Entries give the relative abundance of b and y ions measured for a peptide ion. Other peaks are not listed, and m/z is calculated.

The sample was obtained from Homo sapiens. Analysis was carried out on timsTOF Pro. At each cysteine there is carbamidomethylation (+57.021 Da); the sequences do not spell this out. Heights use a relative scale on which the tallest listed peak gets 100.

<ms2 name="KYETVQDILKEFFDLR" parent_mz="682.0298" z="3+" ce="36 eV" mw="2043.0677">
<mz>288.203 421.208 522.256 550.298 697.367 712.383 812.441 826.409 864.410 876.962 878.943 954.504 977.494</mz>
<intensity>100 46 24 49 42 58 74 44 44 46 61 40 48</intensity>
<label>"y(2)" "b(3)" "b(4)" "y(4)" "y(5)" "y(11)²⁺" "y(13)²⁺" "y(6)" "b(7)" "y(14)²⁺" "b(14)²⁺" "y(7)" "b(8)"</label>
</ms2>

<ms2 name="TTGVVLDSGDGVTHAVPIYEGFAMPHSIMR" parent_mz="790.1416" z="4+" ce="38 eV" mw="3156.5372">
<mz>359.193 370.697 419.243 436.217 458.261 506.276 545.270 643.334 686.372 705.847 719.834 740.387 755.381 773.404 824.902 871.428 942.465 1029.008 1146.555 1193.078 1236.594 1275.597 1551.745</mz>
<intensity>58 77 41 57 87 52 100 30 37 70 91 76 65 51 65 53 47 75 57 40 60 29 56</intensity>
<label>"b(4)" "y(6)²⁺" "y(3)" "y(7)²⁺" "b(5)" "y(4)" "y(9)²⁺" "y(5)" "b(7)" "b(15)²⁺" "y(12)²⁺" "y(6)" "b(16)²⁺" "b(8)" "y(14)²⁺" "y(7)" "y(8)" "y(18)²⁺" "y(10)" "y(22)²⁺" "y(23)²⁺" "y(11)" "y(13)"</label>
</ms2>

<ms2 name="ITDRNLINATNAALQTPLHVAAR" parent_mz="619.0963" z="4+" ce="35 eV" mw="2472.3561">
<mz>215.139 317.193 413.743 416.262 432.756 506.283 553.320 553.327 600.310 666.405 713.394 763.457 767.428 826.478 864.505 940.521 992.564 994.555 1011.558 1072.606 1105.648 1112.606 1176.685</mz>
<intensity>69 76 100 50 88 84 86 79 9 58 51 68 42 76 61 47 9 71 76 65 64 68 99</intensity>
<label>"b(2)" "y(3)" "b(7)²⁺" "y(4)" "y(8)²⁺" "b(9)²⁺" "y(5)" "y(10)²⁺" "b(5)" "y(6)" "b(6)" "y(7)" "y(15)²⁺" "b(7)" "y(8)" "b(8)" "y(9)" "y(19)²⁺" "b(9)" "y(20)²⁺" "y(10)" "b(10)" "y(11)"</label>
</ms2>

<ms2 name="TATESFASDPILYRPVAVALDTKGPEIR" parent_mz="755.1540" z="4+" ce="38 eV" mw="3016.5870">
<mz>274.140 288.203 350.211 400.735 403.182 458.248 490.214 514.298 514.790 550.309 571.320 599.843 635.362 637.283 699.415 708.320 733.422 795.352 800.462 811.473 825.412 893.005 910.379 910.465 915.489 949.547 995.518 1006.089 1007.432 1028.573 1054.615 1099.611 1112.128 1155.644 1191.163 1198.679 1233.600 1264.697 1269.716 1308.213 1465.837</mz>
<intensity>14 17 9 28 27 43 10 21 18 14 57 20 11 18 24 13 9 13 30 18 9 30 8 9 48 16 9 16 6 28 100 17 8 27 21 10 3 8 1 8 8</intensity>
<label>"b(3)" "y(2)" "y(6)²⁺" "y(7)²⁺" "b(4)" "y(8)²⁺" "b(5)" "y(4)" "y(9)²⁺" "y(10)²⁺" "y(5)" "y(11)²⁺" "y(12)²⁺" "b(6)" "y(6)" "b(7)" "y(14)²⁺" "b(8)" "y(7)" "y(15)²⁺" "b(15)²⁺" "y(16)²⁺" "b(9)" "b(17)²⁺" "y(8)" "y(17)²⁺" "b(19)²⁺" "y(18)²⁺" "b(10)" "y(9)" "y(19)²⁺" "y(10)" "y(20)²⁺" "y(21)²⁺" "y(22)²⁺" "y(11)" "b(12)" "y(23)²⁺" "y(12)" "y(24)²⁺" "y(14)"</label>
</ms2>

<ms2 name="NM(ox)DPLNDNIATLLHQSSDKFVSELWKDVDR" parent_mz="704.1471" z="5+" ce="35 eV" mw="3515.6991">
<mz>377.113 474.165 504.241 530.775 574.291 623.825 697.359 701.292 761.407 818.416 930.362 931.500 969.981 1060.542 1147.574 1237.637</mz>
<intensity>91 58 67 100 77 59 36 56 30 38 46 60 67 54 88 83</intensity>
<label>"b(3)" "b(4)" "y(4)" "y(8)²⁺" "y(9)²⁺" "y(10)²⁺" "y(11)²⁺" "b(6)" "y(12)²⁺" "y(6)" "b(8)" "y(7)" "y(16)²⁺" "y(8)" "y(9)" "y(21)²⁺"</label>
</ms2>

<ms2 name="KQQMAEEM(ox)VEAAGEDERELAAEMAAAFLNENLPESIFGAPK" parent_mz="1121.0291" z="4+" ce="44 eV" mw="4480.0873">
<mz>244.166 315.203 372.224 519.293 708.362 716.340 719.409 945.504 1167.023 1231.544 1403.620</mz>
<intensity>100 68 47 90 83 79 72 79 53 72 48</intensity>
<label>"y(2)" "y(3)" "y(4)" "y(5)" "y(13)²⁺" "b(6)" "y(7)" "y(9)" "b(21)²⁺" "b(22)²⁺" "b(26)²⁺"</label>
</ms2>

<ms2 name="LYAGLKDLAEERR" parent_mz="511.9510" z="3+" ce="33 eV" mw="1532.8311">
<mz>277.155 387.217 444.730 508.778 565.320 593.831 602.316 629.349 660.342 710.881 761.419 773.426 888.453</mz>
<intensity>37 100 85 74 62 42 39 93 45 88 48 17 52</intensity>
<label>"b(2)" "y(6)²⁺" "y(7)²⁺" "y(8)²⁺" "y(9)²⁺" "y(10)²⁺" "b(11)²⁺" "y(11)²⁺" "y(5)" "y(12)²⁺" "b(7)" "y(6)" "y(7)"</label>
</ms2>

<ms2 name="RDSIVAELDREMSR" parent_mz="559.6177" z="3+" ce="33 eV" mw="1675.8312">
<mz>339.671 359.167 393.191 453.727 472.251 522.234 571.320 578.309 642.357 659.843 751.867 760.872 771.400 793.362 999.511</mz>
<intensity>70 50 50 93 46 52 20 43 56 47 100 67 54 50 21</intensity>
<label>"y(5)²⁺" "b(3)" "y(3)" "y(7)²⁺" "b(4)" "y(4)" "b(5)" "b(10)²⁺" "b(6)" "y(11)²⁺" "b(13)²⁺" "y(13)²⁺" "b(7)" "y(6)" "b(9)"</label>
</ms2>

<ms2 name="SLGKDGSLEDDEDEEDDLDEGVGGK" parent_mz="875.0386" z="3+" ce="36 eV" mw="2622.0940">
<mz>261.156 417.246 501.267 502.730 546.288 559.254 567.251 661.315 681.289 689.286 758.404 774.399 810.331 811.321 867.845 868.834 887.447 889.426 933.356 1002.474 1004.453 1033.414 1039.414 1133.496 1181.980 1246.543 1377.565 1506.608</mz>
<intensity>61 29 38 58 32 56 100 40 58 37 37 41 56 61 31 41 32 26 35 27 22 54 51 57 48 23 28 25</intensity>
<label>"y(3)" "y(5)" "b(5)" "y(10)²⁺" "y(6)" "b(11)²⁺" "y(11)²⁺" "y(7)" "b(13)²⁺" "y(13)²⁺" "b(8)" "y(8)" "b(15)²⁺" "y(15)²⁺" "b(16)²⁺" "y(16)²⁺" "b(9)" "y(9)" "y(17)²⁺" "b(10)" "y(10)" "y(19)²⁺" "b(19)²⁺" "y(11)" "b(22)²⁺" "b(12)" "y(13)" "y(14)"</label>
</ms2>

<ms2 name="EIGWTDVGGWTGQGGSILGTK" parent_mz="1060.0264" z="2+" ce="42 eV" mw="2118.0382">
<mz>300.155 305.182 587.282 618.382 675.404 702.309 732.425 801.378 858.399 917.505 1018.553 1202.548 1318.675 1633.818</mz>
<intensity>73 73 55 53 89 85 20 100 29 63 69 55 41 38</intensity>
<label>"b(3)" "y(3)" "b(5)" "y(6)" "y(7)" "b(6)" "y(8)" "b(7)" "b(8)" "y(10)" "y(11)" "b(11)" "y(14)" "y(17)"</label>
</ms2>

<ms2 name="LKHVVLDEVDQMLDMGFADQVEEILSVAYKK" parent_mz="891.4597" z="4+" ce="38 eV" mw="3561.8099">
<mz>438.271 509.308 517.306 577.382 638.848 639.869 690.466 695.409 703.898 704.369 760.911 761.412 796.930 805.493 808.493 818.424 898.975 921.577 934.536 964.495 985.989 1022.009 1050.619 1078.551 1079.021 1144.071 1148.631 1179.662 1208.100 1276.690</mz>
<intensity>45 71 51 35 53 69 35 47 73 59 53 70 80 88 41 38 20 14 35 46 45 100 33 58 62 67 66 43 31 46</intensity>
<label>"y(3)" "y(4)" "b(9)²⁺" "b(5)" "b(11)²⁺" "y(11)²⁺" "b(6)" "y(6)" "y(12)²⁺" "b(12)²⁺" "b(13)²⁺" "y(13)²⁺" "y(14)²⁺" "b(7)" "y(7)" "b(14)²⁺" "y(16)²⁺" "y(8)" "b(8)" "y(17)²⁺" "b(17)²⁺" "y(18)²⁺" "y(9)" "y(19)²⁺" "b(19)²⁺" "y(20)²⁺" "b(10)" "y(10)" "y(21)²⁺" "b(11)"</label>
</ms2>

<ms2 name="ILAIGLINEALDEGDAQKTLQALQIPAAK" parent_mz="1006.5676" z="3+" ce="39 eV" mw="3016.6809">
<mz>227.175 298.213 386.240 411.297 468.318 526.827 577.351 581.402 627.382 641.398 694.486 808.529 891.491 1005.547 1105.587 1162.608 1196.160 1219.150 1236.720 1275.692 1304.203</mz>
<intensity>54 63 50 56 56 57 37 36 75 38 53 55 100 42 91 61 69 41 16 43 43</intensity>
<label>"b(2)" "b(3)" "y(4)" "b(4)" "b(5)" "y(10)²⁺" "y(11)²⁺" "b(6)" "y(6)" "y(12)²⁺" "b(7)" "b(8)" "y(17)²⁺" "y(19)²⁺" "y(21)²⁺" "y(22)²⁺" "b(23)²⁺" "y(23)²⁺" "b(12)" "y(24)²⁺" "y(25)²⁺"</label>
</ms2>

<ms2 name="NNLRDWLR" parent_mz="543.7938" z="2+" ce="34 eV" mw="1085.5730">
<mz>342.177 474.282 498.278 589.309 613.305 745.410 799.385 858.494 912.469</mz>
<intensity>59 86 98 86 84 60 100 45 77</intensity>
<label>"b(3)" "y(3)" "b(4)" "y(4)" "b(5)" "y(5)" "b(6)" "y(6)" "b(7)"</label>
</ms2>